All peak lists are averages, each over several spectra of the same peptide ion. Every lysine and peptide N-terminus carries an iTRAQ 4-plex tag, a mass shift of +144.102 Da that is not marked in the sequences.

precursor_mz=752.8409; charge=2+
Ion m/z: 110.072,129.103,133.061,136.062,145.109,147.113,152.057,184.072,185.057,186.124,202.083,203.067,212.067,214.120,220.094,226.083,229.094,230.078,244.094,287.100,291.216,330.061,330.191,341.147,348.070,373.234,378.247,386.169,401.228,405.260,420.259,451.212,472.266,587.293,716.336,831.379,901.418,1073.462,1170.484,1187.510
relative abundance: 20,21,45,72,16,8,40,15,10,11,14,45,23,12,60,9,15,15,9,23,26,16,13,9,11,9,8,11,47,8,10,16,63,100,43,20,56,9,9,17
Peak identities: 133.061 [y1] | 220.094 [y2] | 330.191 [b2] | 401.228 [b3] | 472.266 [b4] | 587.293 [b5] | 716.336 [b6] | 901.418 [b8] | 202.083 [y2-H2O] | 203.067 [y2-NH3] | 373.234 [a3] | 186.124 [internal NV-CO] | 214.120 [internal NV] | 226.083 [internal EN-H2O] | 244.094 [internal EN] | 145.109 [cleaved tag]
ID: ANAADENANGNVSN
Reliability: 0.99
Other candidates: none
Cleavages seen: 8 of 13
Order taken from the database: A1-N2, N7-A8, N9-V12

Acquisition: The sample was sourced from Plasmodium falciparum. Peptide fragmentation: HCD.